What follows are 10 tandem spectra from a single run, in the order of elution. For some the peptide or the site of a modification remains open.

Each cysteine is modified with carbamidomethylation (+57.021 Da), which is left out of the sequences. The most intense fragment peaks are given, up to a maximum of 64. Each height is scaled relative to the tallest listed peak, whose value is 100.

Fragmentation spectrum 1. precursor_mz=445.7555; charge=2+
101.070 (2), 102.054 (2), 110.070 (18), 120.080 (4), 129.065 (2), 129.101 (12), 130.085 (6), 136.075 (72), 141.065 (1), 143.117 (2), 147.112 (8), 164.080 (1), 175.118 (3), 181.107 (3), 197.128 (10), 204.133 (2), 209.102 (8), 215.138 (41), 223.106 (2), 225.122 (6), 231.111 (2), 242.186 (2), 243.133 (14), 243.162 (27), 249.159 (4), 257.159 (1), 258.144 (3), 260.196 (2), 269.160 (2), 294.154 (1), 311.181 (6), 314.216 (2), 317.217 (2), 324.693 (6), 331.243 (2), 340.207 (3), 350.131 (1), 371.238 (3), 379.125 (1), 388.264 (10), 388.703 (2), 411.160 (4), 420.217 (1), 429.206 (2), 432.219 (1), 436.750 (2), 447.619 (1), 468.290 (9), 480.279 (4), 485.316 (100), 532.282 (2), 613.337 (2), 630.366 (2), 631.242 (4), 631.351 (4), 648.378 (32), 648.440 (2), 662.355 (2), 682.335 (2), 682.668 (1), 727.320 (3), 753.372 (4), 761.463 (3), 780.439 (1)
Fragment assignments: [(147.112, "y1 +K"), (331.243, "y2 +R(me2)"), (388.264, "y3 +G"), (485.316, "y4 +P"), (243.162, "y4 2+"), (648.378, "y5 +Y"), (324.693, "y5 2+"), (761.463, "y6 +L"), (243.133, "b2 +EL"), (129.101, "y1-H2O"), (130.085, "y1-NH3"), (314.216, "y2-NH3"), (371.238, "y3-NH3"), (468.290, "y4-NH3"), (631.351, "y5-NH3"), (225.122, "b2-H2O"), (102.054, "a1"), (215.138, "a2"), (436.750, "p-H2O 2+"), (136.075, "immonium Y")]
What it could be:
1. ELYPGR(me2)K (prob. 0.90)

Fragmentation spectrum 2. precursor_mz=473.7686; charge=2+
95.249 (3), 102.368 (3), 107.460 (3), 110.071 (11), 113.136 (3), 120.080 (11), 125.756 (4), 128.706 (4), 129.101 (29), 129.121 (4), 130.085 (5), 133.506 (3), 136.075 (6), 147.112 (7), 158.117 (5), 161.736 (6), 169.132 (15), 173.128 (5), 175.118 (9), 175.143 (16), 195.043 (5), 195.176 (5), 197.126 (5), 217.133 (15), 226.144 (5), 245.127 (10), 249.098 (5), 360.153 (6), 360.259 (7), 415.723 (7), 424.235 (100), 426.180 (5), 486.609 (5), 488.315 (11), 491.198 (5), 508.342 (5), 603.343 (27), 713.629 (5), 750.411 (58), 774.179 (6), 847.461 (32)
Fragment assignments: [(147.112, "y1 +K"), (360.259, "y3 +GK(me2)"), (488.315, "y4 +Q"), (603.343, "y5 +D"), (750.411, "y6 +F"), (847.461, "y7 +P"), (424.235, "y7 2+"), (197.126, "b2 +VP"), (129.101, "y1-H2O"), (130.085, "y1-NH3"), (415.723, "y7-NH3 2+"), (169.132, "a2"), (217.133, "internal PF-CO"), (245.127, "internal PF"), (360.153, "internal PFD"), (120.080, "immonium F")]
What it could be:
1. VPFDQGK(me2)K (prob. 0.85)

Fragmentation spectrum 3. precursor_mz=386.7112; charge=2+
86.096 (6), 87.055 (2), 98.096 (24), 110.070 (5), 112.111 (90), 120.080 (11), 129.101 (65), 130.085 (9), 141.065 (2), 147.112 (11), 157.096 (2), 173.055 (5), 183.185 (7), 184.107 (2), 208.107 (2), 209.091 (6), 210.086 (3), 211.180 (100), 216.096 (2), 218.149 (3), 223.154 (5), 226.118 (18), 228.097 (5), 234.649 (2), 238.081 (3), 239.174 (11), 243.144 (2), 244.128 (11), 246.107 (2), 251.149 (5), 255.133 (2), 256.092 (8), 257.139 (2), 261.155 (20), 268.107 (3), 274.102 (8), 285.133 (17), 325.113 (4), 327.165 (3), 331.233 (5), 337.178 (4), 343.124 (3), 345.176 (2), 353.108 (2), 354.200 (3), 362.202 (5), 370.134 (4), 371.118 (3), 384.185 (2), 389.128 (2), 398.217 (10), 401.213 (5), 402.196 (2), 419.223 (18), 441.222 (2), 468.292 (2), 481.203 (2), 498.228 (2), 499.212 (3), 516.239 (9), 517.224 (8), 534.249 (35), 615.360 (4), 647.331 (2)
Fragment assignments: [(147.112, "y1 +K"), (261.155, "y2 +N"), (362.202, "y3 +T"), (419.223, "y4 +G"), (534.249, "y5 +D"), (647.331, "y6 +I"), (239.174, "b2 +(+26)-VI"), (354.200, "b3 +D"), (129.101, "y1-H2O"), (130.085, "y1-NH3"), (243.144, "y2-H2O"), (244.128, "y2-NH3"), (345.176, "y3-NH3"), (401.213, "y4-H2O"), (402.196, "y4-NH3"), (516.239, "y5-H2O"), (517.224, "y5-NH3"), (98.096, "a1"), (211.180, "a2"), (173.055, "internal DG"), (216.096, "internal TN"), (256.092, "internal DGT-H2O"), (274.102, "internal DGT"), (86.096, "immonium L/I"), (87.055, "immonium N")]
What it could be:
1. (+26)-VIDGTNK (prob. 0.90)

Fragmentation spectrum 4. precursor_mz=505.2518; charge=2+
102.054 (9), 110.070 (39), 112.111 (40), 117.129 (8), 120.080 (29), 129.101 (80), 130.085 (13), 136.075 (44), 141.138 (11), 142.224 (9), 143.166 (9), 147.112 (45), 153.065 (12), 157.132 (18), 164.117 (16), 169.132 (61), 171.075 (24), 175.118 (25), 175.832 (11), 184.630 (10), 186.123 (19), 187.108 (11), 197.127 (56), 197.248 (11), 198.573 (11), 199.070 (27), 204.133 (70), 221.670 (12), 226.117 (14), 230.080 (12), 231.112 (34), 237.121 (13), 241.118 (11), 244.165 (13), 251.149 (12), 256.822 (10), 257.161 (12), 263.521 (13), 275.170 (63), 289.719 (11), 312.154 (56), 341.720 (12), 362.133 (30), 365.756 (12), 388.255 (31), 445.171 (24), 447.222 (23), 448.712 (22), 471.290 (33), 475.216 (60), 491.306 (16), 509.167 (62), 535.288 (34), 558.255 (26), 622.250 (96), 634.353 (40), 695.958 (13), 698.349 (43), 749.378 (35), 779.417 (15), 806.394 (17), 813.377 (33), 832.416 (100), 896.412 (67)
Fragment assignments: no assignments
What it could be: no confident match

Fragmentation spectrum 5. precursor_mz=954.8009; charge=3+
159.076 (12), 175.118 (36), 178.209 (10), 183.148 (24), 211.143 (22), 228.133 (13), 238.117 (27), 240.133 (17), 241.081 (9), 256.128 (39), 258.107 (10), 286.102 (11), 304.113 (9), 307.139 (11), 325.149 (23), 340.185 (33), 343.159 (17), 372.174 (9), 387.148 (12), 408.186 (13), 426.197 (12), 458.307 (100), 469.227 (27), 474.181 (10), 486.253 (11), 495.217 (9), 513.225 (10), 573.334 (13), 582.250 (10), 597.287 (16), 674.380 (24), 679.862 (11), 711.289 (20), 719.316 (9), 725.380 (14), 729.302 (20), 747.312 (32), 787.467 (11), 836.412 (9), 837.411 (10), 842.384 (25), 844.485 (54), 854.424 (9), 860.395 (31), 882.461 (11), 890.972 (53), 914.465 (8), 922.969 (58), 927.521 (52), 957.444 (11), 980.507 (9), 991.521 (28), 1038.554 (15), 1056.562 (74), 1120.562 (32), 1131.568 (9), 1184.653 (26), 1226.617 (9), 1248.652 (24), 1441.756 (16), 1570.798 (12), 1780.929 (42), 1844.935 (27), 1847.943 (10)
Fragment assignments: [(175.118, "y1 +R"), (458.307, "y4 +GLI"), (573.334, "y5 +D"), (674.380, "y6 +T"), (787.467, "y7 +L"), (844.485, "y8 +G"), (991.521, "y9 +M(ox)"), (1120.562, "y10 +E"), (1248.652, "y11 +K"), (1844.935, "y16"), (922.969, "y16 2+"), (159.076, "b2 +SA"), (256.128, "b3 +P"), (927.521, "y9-CH4SO"), (1056.562, "y10-CH4SO"), (1184.653, "y11-CH4SO"), (679.862, "y12-H2O 2+"), (1441.756, "y13-CH4SO"), (1570.798, "y14-CH4SO"), (1780.929, "y16-CH4SO"), (890.972, "y16-CH4SO 2+"), (914.465, "y16-NH3 2+"), (238.117, "b3-H2O"), (228.133, "a3"), (286.102, "internal SSE-H2O"), (304.113, "internal SSE"), (340.185, "internal EIP"), (343.159, "internal PGTS"), (372.174, "internal LEE"), (387.148, "internal EEQ"), (469.227, "internal PLEE"), (597.287, "internal PLEEQ"), (725.380, "internal PLEEQK")]
What it could be:
1. SAPGTSTSSEIPLEEQKEM(ox)GLTDGLIR (prob. 0.90)

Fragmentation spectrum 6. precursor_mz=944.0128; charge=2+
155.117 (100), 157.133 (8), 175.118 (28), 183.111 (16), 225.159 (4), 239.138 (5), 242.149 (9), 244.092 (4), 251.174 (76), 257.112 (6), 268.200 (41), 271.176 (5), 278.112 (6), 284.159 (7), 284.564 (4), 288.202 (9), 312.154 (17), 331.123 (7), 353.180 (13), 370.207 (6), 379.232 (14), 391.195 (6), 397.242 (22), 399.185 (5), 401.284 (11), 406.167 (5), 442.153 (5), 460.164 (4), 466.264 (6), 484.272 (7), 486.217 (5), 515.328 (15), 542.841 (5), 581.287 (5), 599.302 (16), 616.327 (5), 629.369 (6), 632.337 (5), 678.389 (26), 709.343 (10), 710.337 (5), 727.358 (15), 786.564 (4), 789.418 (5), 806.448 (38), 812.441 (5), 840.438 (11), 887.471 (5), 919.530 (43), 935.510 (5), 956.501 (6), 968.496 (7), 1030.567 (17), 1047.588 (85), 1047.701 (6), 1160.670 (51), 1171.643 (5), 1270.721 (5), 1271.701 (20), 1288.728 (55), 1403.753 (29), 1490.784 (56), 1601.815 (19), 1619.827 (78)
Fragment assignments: [(175.118, "y1 +R"), (288.202, "y2 +I"), (401.284, "y3 +L"), (515.328, "y4 +N"), (678.389, "y5 +Y"), (806.448, "y6 +Q"), (919.530, "y7 +L"), (1047.588, "y8 +Q"), (1160.670, "y9 +I"), (1288.728, "y10 +Q"), (1403.753, "y11 +D"), (1490.784, "y12 +S"), (1619.827, "y13 +E"), (268.200, "b2 +(+26)-IK"), (397.242, "b3 +E"), (484.272, "b4 +S"), (599.302, "b5 +D"), (727.358, "b6 +Q"), (840.438, "b7 +I"), (968.496, "b8 +Q"), (271.176, "y2-NH3"), (789.418, "y6-NH3"), (1030.567, "y8-NH3"), (1271.701, "y10-NH3"), (1601.815, "y13-H2O"), (251.174, "b2-NH3"), (379.232, "b3-H2O"), (466.264, "b4-H2O"), (581.287, "b5-H2O"), (709.343, "b6-H2O"), (710.337, "b6-NH3"), (812.441, "a7"), (935.510, "p-NH3 2+"), (242.149, "internal QI"), (244.092, "internal DQ"), (278.112, "internal YN"), (331.123, "internal SDQ"), (370.207, "internal QIQ"), (391.195, "internal YNL"), (406.167, "internal QYN"), (460.164, "internal ESDQ")]
What it could be:
1. (+26)-IKESDQIQLQYNLIR (prob. 0.40)

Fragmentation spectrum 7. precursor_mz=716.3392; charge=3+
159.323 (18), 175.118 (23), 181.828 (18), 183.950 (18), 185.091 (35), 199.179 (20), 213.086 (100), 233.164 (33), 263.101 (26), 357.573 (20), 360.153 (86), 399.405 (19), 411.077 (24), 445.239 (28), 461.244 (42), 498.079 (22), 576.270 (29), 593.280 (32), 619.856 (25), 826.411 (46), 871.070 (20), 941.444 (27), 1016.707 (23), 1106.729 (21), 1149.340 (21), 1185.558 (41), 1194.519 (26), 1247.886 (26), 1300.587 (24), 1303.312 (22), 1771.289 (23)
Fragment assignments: [(175.118, "y1 +R"), (461.244, "y4 +QAS"), (576.270, "y5 +D"), (826.411, "y7 +HL"), (941.444, "y8 +D"), (1185.558, "y10 +PF"), (593.280, "y10 2+"), (213.086, "b2 +PD"), (360.153, "b3 +F"), (185.091, "a2"), (263.101, "internal DF")]
What it could be:
1. PDFIIFDNPFDHLDQASR (prob. 0.90)

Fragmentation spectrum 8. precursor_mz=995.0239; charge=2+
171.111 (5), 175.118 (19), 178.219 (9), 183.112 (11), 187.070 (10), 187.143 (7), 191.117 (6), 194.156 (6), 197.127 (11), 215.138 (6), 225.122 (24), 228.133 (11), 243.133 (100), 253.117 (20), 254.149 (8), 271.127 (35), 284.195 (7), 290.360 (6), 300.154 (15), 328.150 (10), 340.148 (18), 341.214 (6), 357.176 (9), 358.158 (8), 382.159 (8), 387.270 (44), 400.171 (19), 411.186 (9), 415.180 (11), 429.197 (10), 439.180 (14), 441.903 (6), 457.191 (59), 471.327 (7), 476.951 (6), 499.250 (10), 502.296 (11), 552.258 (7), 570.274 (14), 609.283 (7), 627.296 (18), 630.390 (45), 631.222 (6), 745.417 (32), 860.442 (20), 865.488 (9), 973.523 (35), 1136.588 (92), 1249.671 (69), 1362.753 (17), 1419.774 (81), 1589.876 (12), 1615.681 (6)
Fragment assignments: [(175.118, "y1 +R"), (387.270, "y3 +IV"), (502.296, "y4 +D"), (630.390, "y5 +K"), (745.417, "y6 +D"), (860.442, "y7 +D"), (973.523, "y8 +L"), (1136.588, "y9 +Y"), (1249.671, "y10 +I"), (1362.753, "y11 +I"), (1419.774, "y12 +G"), (1589.876, "y14 +GI"), (271.127, "b2 +(ac)-DI"), (400.171, "b3 +E"), (457.191, "b4 +G"), (570.274, "b5 +I"), (627.296, "b6 +G"), (253.117, "b2-H2O"), (382.159, "b3-H2O"), (439.180, "b4-H2O"), (552.258, "b5-H2O"), (609.283, "b6-H2O"), (243.133, "a2"), (429.197, "a4"), (171.111, "internal GI"), (187.070, "internal EG"), (228.133, "internal GIG"), (284.195, "internal IGI"), (300.154, "internal IEG"), (341.214, "internal GIGI"), (357.176, "internal EGIG")]
What it could be:
1. (ac)-DIEGIGIIYLDDKDIVR (prob. 0.80)

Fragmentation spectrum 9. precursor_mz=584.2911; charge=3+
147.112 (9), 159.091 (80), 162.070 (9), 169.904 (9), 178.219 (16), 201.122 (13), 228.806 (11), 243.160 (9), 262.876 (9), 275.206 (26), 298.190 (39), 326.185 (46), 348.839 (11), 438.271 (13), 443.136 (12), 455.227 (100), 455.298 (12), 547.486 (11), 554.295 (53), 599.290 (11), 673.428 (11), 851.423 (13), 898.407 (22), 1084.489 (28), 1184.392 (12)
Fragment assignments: [(147.112, "y1 +K"), (275.206, "y2 +K"), (438.271, "y3 +Y"), (898.407, "y7"), (1084.489, "y8 +W"), (599.290, "y9 2+ +L"), (326.185, "b2 +(+26)-IW"), (455.227, "b3 +E"), (554.295, "b4 +V"), (298.190, "a2"), (159.091, "immonium W")]
What it could be:
1. (+26)-IWEVLWDDETYKK (prob. 0.90)

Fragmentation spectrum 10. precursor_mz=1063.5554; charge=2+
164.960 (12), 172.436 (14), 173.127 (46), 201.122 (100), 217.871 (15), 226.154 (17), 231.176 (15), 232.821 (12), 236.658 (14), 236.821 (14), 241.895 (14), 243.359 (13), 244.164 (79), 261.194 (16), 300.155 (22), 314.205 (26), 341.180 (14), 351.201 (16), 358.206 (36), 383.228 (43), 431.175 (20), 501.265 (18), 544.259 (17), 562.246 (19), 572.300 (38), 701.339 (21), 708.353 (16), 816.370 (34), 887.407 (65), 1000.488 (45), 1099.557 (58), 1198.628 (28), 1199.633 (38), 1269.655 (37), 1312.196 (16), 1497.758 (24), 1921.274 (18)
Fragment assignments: [(244.164, "y2 +PK"), (358.206, "y3 +N"), (501.265, "y4 +E(me)"), (572.300, "y5 +A"), (701.339, "y6 +E"), (816.370, "y7 +D"), (887.407, "y8 +A"), (1000.488, "y9 +I"), (1099.557, "y10 +V"), (1198.628, "y11 +V"), (1269.655, "y12 +A"), (1497.758, "y14 +DL"), (201.122, "b2 +SI"), (314.205, "b3 +L"), (226.154, "y2-H2O"), (341.180, "y3-NH3"), (383.228, "b4-H2O"), (173.127, "a2"), (300.155, "internal DLA"), (431.175, "internal SVED"), (1199.633, "y11 isotope")]
What it could be:
1. SILSVEDLAVVIADEAE(me)NPK (prob. 0.90)

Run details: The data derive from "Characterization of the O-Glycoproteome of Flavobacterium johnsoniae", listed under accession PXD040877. The sample material stems from Flavobacterium johnsoniae UW101. Digested with trypsin. The spectra were recorded on Orbitrap Fusion Lumos.